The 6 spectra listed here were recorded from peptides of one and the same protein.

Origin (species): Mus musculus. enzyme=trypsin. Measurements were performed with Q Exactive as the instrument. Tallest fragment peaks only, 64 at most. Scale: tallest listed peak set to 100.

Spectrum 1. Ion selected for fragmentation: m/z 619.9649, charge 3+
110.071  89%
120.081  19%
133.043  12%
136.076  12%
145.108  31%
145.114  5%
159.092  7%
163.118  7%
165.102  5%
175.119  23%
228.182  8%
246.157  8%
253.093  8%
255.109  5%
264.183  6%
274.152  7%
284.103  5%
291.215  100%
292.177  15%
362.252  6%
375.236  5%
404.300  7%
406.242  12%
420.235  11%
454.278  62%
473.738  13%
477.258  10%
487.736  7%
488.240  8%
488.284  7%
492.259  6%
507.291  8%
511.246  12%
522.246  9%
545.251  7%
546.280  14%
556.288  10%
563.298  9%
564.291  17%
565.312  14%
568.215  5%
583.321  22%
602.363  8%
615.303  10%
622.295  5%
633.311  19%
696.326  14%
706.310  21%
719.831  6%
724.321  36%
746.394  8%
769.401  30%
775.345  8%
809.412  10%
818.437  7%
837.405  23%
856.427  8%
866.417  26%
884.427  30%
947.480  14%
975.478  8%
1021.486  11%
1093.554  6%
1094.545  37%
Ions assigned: Imm-H (110.071) | Imm-F (120.081) | Imm-C(cam) (133.043) | Imm-Y (136.076) | tag ion (145.108) | Imm-W (159.092) | internal HS(fo) (253.093) | a1 (264.183) | y1 (291.215) | b1 (292.177) | b2 (420.235) | y2 (454.278) | b3 (477.258) | b7^2+ (487.736) | y6^2+ (511.246) | b8^2+ (545.251) | b4-18 (546.280) | b4 (564.291) | y3-18 (565.312) | internal HS(fo)WE (568.215) | y3 (583.321) | a5 (696.326) | b5-18 (706.310) | y10^2+ (719.831) | b5 (724.321) | y4 (769.401) | a6 (809.412) | b6 (837.405) | y5-18 (866.417) | y5 (884.427) | y6 (1021.486)
Interpretation: (itraq4)-FQGSC(cam)LHS(fo)WEYK(itraq4) (fairly high)

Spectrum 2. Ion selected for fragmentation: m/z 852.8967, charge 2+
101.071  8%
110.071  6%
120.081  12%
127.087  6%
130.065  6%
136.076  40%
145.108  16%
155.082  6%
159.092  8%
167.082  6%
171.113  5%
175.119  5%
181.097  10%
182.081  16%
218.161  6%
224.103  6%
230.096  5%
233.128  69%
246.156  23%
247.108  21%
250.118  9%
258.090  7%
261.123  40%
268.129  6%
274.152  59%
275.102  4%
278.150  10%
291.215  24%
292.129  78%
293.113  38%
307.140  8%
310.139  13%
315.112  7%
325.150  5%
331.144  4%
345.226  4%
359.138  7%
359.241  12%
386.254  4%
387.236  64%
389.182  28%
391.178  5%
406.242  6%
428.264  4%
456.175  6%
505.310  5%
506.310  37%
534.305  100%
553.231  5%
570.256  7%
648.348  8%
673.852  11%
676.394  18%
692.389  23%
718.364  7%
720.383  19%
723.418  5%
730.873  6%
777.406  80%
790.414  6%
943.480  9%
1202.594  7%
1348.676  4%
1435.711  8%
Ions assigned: Imm-Q (101.071) | Imm-F (120.081) | internal GP-28 (127.087) | Imm-Y (136.076) | tag ion (145.108) | internal GP (155.082) | Imm-W (159.092) | y1 (182.081) | internal PC(cam)-28 (230.096) | internal PY-28 (233.128) | a1 (246.156) | internal PC(cam) (258.090) | internal PY (261.123) | b1 (274.152) | y2-18 (292.129) | y2-17 (293.113) | y2 (310.139) | internal GPC(cam) (315.112) | internal PC(cam)T (359.138) | a2 (359.241) | b2 (387.236) | internal PYQ (389.182) | internal FWG (391.178) | y3-17 (456.175) | a3 (506.310) | b3 (534.305) | y4-17 (553.231) | y4 (570.256) | a4 (692.389) | b4 (720.383) | b5 (777.406)
Interpretation: (itraq4)-EIFWGPC(cam)TPYQY (high)

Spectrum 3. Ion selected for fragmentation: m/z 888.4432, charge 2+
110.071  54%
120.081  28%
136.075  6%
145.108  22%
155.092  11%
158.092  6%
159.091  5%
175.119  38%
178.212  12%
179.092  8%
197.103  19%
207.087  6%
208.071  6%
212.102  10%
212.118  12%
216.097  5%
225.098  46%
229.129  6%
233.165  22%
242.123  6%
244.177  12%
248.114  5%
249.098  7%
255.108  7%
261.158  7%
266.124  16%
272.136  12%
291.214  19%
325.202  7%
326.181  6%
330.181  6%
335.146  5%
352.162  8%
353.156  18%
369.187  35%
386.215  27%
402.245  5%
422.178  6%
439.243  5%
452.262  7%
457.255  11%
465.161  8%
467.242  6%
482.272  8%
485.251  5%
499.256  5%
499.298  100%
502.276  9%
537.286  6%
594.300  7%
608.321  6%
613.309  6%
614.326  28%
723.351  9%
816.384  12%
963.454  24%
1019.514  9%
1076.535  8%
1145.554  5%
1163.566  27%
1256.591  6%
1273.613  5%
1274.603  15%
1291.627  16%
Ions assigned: Imm-H (110.071) | Imm-F (120.081) | y1-17 (158.092) | y1 (175.119) | internal SH-28 (197.103) | internal SH-18 (207.087) | internal PN (212.102) | internal QS (216.097) | internal SH (225.098) | a2 (233.165) | b2 (261.158) | internal HQ (266.124) | y2-17 (272.136) | b3-18 (330.181) | internal SHQ-18 (335.146) | internal SHQ (353.156) | y3-17 (369.187) | y3 (386.215) | a4 (457.255) | internal FSDD (465.161) | b4-18 (467.242) | y4-17 (482.272) | b4 (485.251) | y4 (499.298) | b5 (613.309) | y5 (614.326) | y7 (816.384) | y8 (963.454) | y9 (1076.535) | y10-18 (1145.554) | y10 (1163.566) | y11-18 (1273.613) | y11-17 (1274.603) | y11 (1291.627)
Interpretation: FLSHQSIFSDDLPNR (high)

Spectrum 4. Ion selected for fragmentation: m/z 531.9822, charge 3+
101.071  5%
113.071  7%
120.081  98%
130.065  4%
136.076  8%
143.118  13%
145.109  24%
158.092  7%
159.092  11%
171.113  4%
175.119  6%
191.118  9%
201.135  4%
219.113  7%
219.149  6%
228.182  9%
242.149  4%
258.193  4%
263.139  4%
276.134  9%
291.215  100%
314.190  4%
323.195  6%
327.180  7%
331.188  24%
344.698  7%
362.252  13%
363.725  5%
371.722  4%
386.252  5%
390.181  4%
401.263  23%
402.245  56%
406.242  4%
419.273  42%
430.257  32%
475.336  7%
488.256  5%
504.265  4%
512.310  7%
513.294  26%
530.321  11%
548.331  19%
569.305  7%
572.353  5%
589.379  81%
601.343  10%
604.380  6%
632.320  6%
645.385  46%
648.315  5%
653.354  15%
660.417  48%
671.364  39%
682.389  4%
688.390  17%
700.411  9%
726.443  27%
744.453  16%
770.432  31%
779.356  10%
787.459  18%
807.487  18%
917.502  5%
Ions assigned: Imm-Q (101.071) | Imm-F (120.081) | internal GL-28 (143.118) | tag ion (145.109) | Imm-W (159.092) | internal GL (171.113) | internal FA-28 (191.118) | internal FA (219.113) | internal LQ (242.149) | internal FAG (276.134) | y1 (291.215) | b1 (331.188) | b4^2+ (344.698) | y2-18 (401.263) | y2-17 (402.245) | y2 (419.273) | b2 (430.257) | b3-18 (513.294) | y4-17 (572.353) | y4 (589.379) | y5 (660.417) | b4-17 (671.364) | b4 (688.390) | b5-17 (770.432) | b5 (787.459) | y6 (807.487) | b6-17 (917.502)
Interpretation: (itraq4)-WVTR(cit)VFAGLQK(itraq4) (fairly high)

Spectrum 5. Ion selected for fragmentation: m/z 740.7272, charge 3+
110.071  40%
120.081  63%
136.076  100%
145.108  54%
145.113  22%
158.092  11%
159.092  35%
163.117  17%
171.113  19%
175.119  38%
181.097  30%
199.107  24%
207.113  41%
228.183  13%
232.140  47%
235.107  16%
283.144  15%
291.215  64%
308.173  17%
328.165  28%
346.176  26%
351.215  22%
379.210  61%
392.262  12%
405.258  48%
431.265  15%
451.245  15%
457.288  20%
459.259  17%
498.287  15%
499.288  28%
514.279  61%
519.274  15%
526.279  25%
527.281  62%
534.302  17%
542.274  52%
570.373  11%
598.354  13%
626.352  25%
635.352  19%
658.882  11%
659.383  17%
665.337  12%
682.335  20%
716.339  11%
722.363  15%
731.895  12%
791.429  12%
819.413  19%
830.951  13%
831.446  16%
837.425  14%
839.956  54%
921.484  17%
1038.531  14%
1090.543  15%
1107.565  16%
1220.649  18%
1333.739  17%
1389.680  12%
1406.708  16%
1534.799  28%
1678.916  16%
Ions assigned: Imm-F (120.081) | Imm-Y (136.076) | tag ion (145.108) | Imm-W (159.092) | internal PT-28 (171.113) | internal PT-18 (181.097) | internal PT (199.107) | b1 (232.140) | y1 (291.215) | internal PTF-18 (328.165) | internal PTF (346.176) | a2 (351.215) | b2 (379.210) | y2 (405.258) | internal PTFL (459.259) | a3 (514.279) | y3 (534.302) | b3 (542.274) | y4 (635.352) | b5-18 (722.363) | y10-18^2+ (731.895) | y11^2+ (791.429) | y5-18 (819.413) | y12-18^2+ (830.951) | y12-17^2+ (831.446) | y5 (837.425) | y12^2+ (839.956) | y13^2+ (921.484) | y7-17 (1090.543) | y7 (1107.565) | y8 (1220.649) | y9 (1333.739) | y12 (1678.916)
Interpretation: (itraq4)-SFYPTFLINRW(ox)TENK(itraq4) (fairly high)

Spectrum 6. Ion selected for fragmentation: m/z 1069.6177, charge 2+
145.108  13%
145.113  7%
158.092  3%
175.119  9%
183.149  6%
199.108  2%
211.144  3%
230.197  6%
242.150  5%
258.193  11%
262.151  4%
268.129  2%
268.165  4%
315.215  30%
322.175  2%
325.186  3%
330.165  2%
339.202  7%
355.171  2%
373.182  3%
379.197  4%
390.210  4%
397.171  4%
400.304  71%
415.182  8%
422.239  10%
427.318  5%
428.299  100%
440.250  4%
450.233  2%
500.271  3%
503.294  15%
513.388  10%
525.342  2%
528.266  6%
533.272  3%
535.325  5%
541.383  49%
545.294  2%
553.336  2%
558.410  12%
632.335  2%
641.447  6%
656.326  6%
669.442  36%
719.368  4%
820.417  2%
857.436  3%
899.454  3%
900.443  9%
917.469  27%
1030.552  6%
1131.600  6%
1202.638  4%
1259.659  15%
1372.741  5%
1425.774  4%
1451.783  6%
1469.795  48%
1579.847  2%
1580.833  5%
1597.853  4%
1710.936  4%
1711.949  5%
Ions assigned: tag ion (145.108) | y1-17 (158.092) | y1 (175.119) | internal PI-28 (183.149) | internal PT (199.108) | internal PI (211.144) | a1 (230.197) | internal LQ (242.150) | b1 (258.193) | y2 (262.151) | internal PIG (268.165) | b2 (315.215) | internal SEL (330.165) | internal LQP (339.202) | y3-17 (373.182) | y3 (390.210) | a3 (400.304) | internal PTSE (415.182) | b3 (428.299) | internal PIGAT (440.250) | y4 (503.294) | a4 (513.388) | internal PTSEL (528.266) | b4 (541.383) | internal PIGATI (553.336) | y5 (632.335) | a5 (641.447) | internal PTSELQ (656.326) | b5 (669.442) | y6 (719.368) | y7 (820.417) | y8-18 (899.454) | y8-17 (900.443) | y8 (917.469) | y9 (1030.552) | y10 (1131.600) | y11 (1202.638) | y12 (1259.659) | y13 (1372.741) | y14-18 (1451.783) | y14 (1469.795) | y15-18 (1579.847) | y15-17 (1580.833) | y15 (1597.853) | y16 (1710.936) | y16 iso1 (1711.949)
Interpretation: (itraq4)-IGILQPIGATIPTSELQSR (high)

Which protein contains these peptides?
Flavin-containing monooxygenase (Gm4846, B2RWH8).

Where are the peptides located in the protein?
FQGSCLHSWEYK (167-178), SFYPTFLINRWTENK (246-260), FLSHQSIFSDDLPNR (278-292), IGILQPIGATIPTSELQSR (368-386), WVTRVFAGLQK (387-397), EIFWGPCTPYQY (461-472).

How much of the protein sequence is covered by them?
The protein has 538 residues and they cover 84 of them (16%).